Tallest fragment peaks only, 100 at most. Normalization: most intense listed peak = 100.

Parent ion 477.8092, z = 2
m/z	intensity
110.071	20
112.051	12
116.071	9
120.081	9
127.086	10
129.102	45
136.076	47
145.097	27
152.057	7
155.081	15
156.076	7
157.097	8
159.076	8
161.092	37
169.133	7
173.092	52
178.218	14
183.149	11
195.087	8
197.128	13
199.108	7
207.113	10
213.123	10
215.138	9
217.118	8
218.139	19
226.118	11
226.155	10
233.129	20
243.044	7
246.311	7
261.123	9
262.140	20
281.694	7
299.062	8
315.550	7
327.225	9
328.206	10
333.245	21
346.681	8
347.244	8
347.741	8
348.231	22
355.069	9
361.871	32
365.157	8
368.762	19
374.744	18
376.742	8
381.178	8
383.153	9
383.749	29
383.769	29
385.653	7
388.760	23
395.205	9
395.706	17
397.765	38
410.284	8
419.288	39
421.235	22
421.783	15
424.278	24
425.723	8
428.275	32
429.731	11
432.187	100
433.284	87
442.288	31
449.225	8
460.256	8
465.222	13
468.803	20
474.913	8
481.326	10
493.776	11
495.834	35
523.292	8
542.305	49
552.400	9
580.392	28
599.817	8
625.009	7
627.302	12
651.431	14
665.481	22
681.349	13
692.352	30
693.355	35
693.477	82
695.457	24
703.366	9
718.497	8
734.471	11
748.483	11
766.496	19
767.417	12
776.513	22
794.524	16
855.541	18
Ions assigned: y_2 at 161.092 | a_2 at 169.133 | b_2 at 197.128 | y_3 at 262.140 | b_5-H2O^2 at 281.694 | b_6^2 at 347.244 | b_7-H2O^2 at 388.760 | b_7^2 at 397.765 | b_8-H2O^2 at 424.278 | y_8^2 at 428.275 | b_8^2 at 433.284 | p-H2O^2 at 468.803 | b_4 at 481.326 | a_5 at 552.400 | b_5 at 580.392 | a_6 at 665.481 | b_6 at 693.477 | PRKVIT internal at 695.457 | b_7-H2O at 776.513 | b_7 at 794.524 | y_8 at 855.541
Proposed peptides:
  VPRKVITAA (99%)
Modified residues: none; Error: +1.7 ppm; Intensity explained: 30%; Bonds covered: 7 of 8; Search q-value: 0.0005; Neutral mass: 953.604 Da

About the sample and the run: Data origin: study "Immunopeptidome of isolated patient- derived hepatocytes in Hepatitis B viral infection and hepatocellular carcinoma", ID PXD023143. Sample: Homo sapiens. A protease was not used on the sample before the peptides were measured. The instrument in this experiment was Orbitrap Fusion Lumos; ions were fragmented by HCD.